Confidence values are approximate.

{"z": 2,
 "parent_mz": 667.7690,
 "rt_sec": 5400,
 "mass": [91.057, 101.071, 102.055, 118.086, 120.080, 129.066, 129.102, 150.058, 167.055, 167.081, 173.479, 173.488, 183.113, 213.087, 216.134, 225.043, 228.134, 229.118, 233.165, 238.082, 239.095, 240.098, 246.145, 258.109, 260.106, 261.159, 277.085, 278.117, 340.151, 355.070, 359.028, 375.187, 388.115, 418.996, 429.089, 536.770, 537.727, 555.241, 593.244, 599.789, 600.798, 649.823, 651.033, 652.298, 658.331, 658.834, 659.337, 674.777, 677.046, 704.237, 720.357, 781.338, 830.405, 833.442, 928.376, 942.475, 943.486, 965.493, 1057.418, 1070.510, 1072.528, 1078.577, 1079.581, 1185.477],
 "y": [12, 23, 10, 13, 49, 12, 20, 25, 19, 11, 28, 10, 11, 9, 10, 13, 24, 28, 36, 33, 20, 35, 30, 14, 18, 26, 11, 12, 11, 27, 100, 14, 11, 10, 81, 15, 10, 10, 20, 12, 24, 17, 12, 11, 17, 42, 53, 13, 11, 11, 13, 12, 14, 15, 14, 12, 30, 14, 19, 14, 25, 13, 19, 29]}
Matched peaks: 101.071 is imm Q, 102.055 is imm E, 120.080 is imm F, 150.058 is y1, 233.165 is a2, 260.106 is y2-H2O, 261.159 is b2, 278.117 is y2, 652.298 is b5, 781.338 is b6, 928.376 is b7, 1057.418 is b8, 1185.477 is b9
Proposed peptide: FLFDEEM(ox)EQM (99%)
PTMs: oxidation on M7; Error: +2.1 ppm; Bond coverage: 6 of 9; Organism: Homo sapiens; Neutral mass: 1333.523 Da

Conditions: Sample organism: Homo sapiens. Conditions of this sample: run type: fraction series; strain: SK-N-MC expressing HLA-A*02:01; material: cells; health: Ewing sarcoma; treatment: interferon gamma; dose: 100 IU/mL; time: 24 h; extract: HLA class I peptides (bb7.2 immunoprecipitation); fraction: 2. Protease treatment was omitted before the peptides were measured. Acquisition: HCD on Orbitrap Fusion.